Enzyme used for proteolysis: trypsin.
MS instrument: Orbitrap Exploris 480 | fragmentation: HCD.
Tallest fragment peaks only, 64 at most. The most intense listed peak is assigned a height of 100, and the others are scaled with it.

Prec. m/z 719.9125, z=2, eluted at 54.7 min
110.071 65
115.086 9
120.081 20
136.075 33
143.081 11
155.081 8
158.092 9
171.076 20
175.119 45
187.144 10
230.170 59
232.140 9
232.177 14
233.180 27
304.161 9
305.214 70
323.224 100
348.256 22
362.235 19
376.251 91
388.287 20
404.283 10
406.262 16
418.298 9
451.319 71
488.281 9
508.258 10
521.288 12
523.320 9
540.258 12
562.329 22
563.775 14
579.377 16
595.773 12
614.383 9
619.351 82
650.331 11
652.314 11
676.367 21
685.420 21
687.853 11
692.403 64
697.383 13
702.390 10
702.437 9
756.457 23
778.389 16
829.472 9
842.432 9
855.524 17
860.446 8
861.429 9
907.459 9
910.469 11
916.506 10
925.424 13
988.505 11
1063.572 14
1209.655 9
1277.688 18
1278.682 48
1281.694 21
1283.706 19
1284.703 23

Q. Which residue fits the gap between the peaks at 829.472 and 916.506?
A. A residue mass of 87.032, that of serine (S), matches the observed gap of 87.034.

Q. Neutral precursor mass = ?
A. 1437.810 Da, the result of (m/z minus 1.00728) times 2.

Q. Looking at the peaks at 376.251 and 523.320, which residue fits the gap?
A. They sit 147.069 apart, and that matches phenylalanine (F) (residue mass 147.068).

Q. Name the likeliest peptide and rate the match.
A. (+304.21)-AFSSYQK(+304.21)
Chance of being right: 0.99
Alternatives: none close

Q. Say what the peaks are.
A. y1+ = 451.319; y2+ = 579.377; y4+ = 829.472; y5+ = 916.506; y6+ = 1063.572; b1+ = 376.251; b2+ = 523.320; b4+ = 697.383; b5+ = 860.446; b6+ = 988.505; b5-H2O+ = 842.432; a1+ = 348.256; immonium F = 120.081; immonium Y = 136.075; tag ion = 305.214

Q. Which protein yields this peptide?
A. Afamin (AFM, P43652), residues 215 to 221.

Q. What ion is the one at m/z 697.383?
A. m/z: 697.383 | Ion: b4+ | Description: the first 4 residues (AFSS), charge 1+

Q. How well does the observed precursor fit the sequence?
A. Referenced to the computed m/z of 719.9129, the error is -0.6 ppm.

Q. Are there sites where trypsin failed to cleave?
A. Zero missed sites.